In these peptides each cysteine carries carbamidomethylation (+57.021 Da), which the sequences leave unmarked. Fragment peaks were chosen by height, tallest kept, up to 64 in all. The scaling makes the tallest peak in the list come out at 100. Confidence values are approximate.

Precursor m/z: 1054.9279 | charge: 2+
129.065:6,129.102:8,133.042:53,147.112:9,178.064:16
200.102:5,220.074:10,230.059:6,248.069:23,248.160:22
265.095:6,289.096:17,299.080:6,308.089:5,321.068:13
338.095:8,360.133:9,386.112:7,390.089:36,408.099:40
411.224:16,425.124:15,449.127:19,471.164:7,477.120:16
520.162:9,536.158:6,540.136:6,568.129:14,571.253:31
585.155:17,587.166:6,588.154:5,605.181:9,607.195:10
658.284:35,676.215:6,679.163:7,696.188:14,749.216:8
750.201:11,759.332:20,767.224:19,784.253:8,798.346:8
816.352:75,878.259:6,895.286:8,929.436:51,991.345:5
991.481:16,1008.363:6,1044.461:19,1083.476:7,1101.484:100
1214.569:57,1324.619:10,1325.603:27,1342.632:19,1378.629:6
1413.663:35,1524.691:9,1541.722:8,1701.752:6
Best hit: CSCCQAQLGDIGTSCYTK, very high, 99%
Modified residues: only the fixed ones | Chemical formula: C82H133N25O32S4 | Calculated mass: 2107.8431 Da | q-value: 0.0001 | Species: Homo sapiens | Measured neutral mass: 2107.841 Da | Residues whose order the peaks leave open: C1-S2
Fragment assignments:
129.102 y1-H2O
133.042 a1
147.112 y1
200.102 internal-QA
220.074 a2
230.059 b2-H2O
248.069 b2
248.160 y2
289.096 internal-CQ
321.068 internal-CC
360.133 internal-CQA
390.089 b3-H2O
408.099 b3
411.224 y3
449.127 internal-CCQ
520.162 internal-CCQA
536.158 internal-SCCQ
540.136 a4
568.129 b4
571.253 y4
658.284 y5
679.163 b5-NH3
696.188 b5
749.216 b6-H2O
750.201 b6-NH3
759.332 y6
767.224 b6
798.346 y7-H2O
816.352 y7
878.259 b7-NH3
895.286 b7
929.436 y8
991.345 b8-NH3
1008.363 b8
1044.461 y9
1083.476 y10-H2O
1101.484 y10
1214.569 y11
1324.619 y12-H2O
1325.603 y12-NH3
1342.632 y12
1413.663 y13
1524.691 y14-NH3
1541.722 y14
1701.752 y15

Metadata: Species listed for the study: Homo sapiens and Mus musculus. Digestion was done with trypsin. Run on Orbitrap Exploris 480.